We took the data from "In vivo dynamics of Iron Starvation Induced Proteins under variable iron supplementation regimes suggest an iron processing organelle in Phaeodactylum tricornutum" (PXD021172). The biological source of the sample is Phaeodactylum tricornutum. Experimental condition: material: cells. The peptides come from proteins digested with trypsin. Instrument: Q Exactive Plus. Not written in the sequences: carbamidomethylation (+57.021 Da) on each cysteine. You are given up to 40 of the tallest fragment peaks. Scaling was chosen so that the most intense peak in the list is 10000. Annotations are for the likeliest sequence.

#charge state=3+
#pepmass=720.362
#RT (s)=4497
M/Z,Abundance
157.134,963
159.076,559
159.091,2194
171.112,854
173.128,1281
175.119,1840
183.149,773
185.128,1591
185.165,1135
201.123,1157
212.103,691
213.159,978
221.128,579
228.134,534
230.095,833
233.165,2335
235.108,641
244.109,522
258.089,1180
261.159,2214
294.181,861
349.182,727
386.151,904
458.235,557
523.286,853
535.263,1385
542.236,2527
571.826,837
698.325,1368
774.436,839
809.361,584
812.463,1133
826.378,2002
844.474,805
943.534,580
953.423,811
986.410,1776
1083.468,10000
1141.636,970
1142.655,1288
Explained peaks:
mz,ion
175.119,y1 +R
349.182,y3 +SS
535.263,y4 +W
698.325,y5 +Y
826.378,y6 +Q
986.410,y7 +C
1083.468,y8 +P
542.236,y8^2
261.159,b2 +LF
809.361,y6-17
812.463,b9-18
233.165,a2
171.112,int. IG
228.134,int. GVA
230.095,int. PC-28
258.089,int. PC
386.151,int. PCQ
159.091,Imm-W
Possible peptides: {"LFIGVAGATFVPCQYWSSR": "90%"}
Modified residues: only the fixed ones
Monoisotopic mass: 2158.0670 Da
Protein: Nitrate/nitrite transporter (PTTT1_LOCUS48196, A0A8J9X9F9)
Protein positions: 131-149
Measured neutral mass: 2158.064 Da
Order not fixed by the main ion series: L1-F2, I3-V11